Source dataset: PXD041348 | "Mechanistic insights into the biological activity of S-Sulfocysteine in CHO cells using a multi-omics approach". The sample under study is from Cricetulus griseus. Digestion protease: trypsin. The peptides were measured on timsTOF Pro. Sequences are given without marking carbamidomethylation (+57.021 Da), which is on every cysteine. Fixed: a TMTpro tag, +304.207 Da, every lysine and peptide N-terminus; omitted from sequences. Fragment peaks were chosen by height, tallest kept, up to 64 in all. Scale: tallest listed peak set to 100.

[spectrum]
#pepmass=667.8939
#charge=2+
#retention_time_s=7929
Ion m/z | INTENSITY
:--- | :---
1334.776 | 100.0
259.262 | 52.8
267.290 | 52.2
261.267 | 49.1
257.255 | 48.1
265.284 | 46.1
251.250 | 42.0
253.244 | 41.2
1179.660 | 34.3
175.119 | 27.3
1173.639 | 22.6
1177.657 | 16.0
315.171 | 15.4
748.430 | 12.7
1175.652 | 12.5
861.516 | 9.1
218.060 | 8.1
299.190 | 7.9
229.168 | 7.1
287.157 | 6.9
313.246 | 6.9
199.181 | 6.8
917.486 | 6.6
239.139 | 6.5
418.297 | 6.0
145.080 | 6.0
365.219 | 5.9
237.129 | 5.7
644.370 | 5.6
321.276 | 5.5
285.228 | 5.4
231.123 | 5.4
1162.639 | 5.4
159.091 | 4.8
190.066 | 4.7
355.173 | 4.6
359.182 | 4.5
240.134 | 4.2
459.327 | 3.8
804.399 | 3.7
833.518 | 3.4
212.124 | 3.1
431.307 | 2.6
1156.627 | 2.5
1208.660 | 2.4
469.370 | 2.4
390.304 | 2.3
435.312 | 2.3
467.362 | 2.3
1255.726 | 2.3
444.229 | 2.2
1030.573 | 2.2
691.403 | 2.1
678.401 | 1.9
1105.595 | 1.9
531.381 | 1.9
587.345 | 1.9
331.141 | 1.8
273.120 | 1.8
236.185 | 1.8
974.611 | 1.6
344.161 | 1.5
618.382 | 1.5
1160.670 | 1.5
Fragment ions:
175.119 y1
273.120 y2-NH3
344.161 y3-NH3
390.304 a1
418.297 b1
531.381 b2
587.345 y5
644.370 y6
691.403 b3
748.430 b4
804.399 y7
833.518 a5
861.516 b5
917.486 y8
974.611 b6
1160.670 b8
1334.776 precursor
Peptide: LLCGLLADR
How sure: probable
Other contenders: n/a
Chemical formula: C52[13C]7H104N14[15N]2O16S
Theoretical neutral mass: 1333.7712 Da
Precursor error: +1.5 ppm
Share of listed intensity explained: 25%
Backbone bonds with an ion: 7 of 8
Measured neutral mass: 1333.773 Da
Residues whose order the peaks leave open: A7-D8